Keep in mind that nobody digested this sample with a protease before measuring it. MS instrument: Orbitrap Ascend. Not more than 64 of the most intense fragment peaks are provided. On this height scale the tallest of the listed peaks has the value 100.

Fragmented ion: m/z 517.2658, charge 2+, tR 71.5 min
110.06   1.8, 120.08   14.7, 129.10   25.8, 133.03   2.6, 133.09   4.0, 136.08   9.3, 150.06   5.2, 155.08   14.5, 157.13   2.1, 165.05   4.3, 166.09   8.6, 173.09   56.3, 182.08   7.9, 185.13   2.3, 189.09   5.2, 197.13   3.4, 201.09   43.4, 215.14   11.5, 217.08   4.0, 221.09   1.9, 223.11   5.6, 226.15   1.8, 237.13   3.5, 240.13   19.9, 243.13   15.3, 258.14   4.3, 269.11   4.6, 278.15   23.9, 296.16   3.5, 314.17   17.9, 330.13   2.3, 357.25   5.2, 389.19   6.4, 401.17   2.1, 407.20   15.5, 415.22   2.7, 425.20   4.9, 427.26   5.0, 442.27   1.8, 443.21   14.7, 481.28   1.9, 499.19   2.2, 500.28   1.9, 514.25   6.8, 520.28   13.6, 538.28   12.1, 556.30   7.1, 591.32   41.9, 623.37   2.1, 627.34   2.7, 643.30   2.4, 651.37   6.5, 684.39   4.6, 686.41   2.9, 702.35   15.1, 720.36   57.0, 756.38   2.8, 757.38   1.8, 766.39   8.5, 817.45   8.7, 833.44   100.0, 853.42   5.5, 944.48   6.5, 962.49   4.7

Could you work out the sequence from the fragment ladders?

Precursor m/z = 517.2658, charge = 2+, neutral mass = 1032.517 Da.

For the y series, read from the C-terminus and start from water plus a proton (19.018):
y1 150.06: +131.04 = M
y2 278.15: +128.09 = K
y3 407.20: +129.05 = E
y4 520.28: +113.08 = L/I
y5 591.32: +71.04 = A
y6 720.36: +129.04 = E
y7 833.44: +113.08 = L/I
y8 962.49: +129.05 = E
What remains between the final y ion and the whole peptide (MH+)? 71.03 = A

b ions in order from the N-terminus, measured from a proton (1.007):
b2 201.09: +200.08 = a mass that would fit A + E
b3 314.17: +113.08 = L/I
b4 443.21: +129.04 = E
b5 514.25: +71.04 = A
b6 627.34: +113.09 = L/I
b7 756.38: +129.04 = E
Step from the final b ion to the whole peptide (MH+ - H2O): 259.13 = a mass that would fit K + M

Peptide match AEIEALEKM; calc. mass 1032.516 Da. The ladders do not distinguish L from I.

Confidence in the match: confident, 99%
Assignments: y1+ (150.06); y2+ (278.15); y3+ (407.20); y4+ (520.28); y5+ (591.32); y5++ (296.16); y6+ (720.36); y7+ (833.44); y8+ (962.49); b2+ (201.09); b3+ (314.17); b4+ (443.21); b5+ (514.25); b6+ (627.34); b7+ (756.38); y3-H2O+ (389.19); y6-H2O+ (702.35); y8-H2O+ (944.48); b4-H2O+ (425.20); a2+ (173.09); a4+ (415.22); internal AL-CO (157.13); internal AL (185.13); internal EI-CO (215.14); internal EK-H2O (240.13); internal EI (243.13); internal EK (258.14); internal IEAL (427.26); internal ALEK (442.27)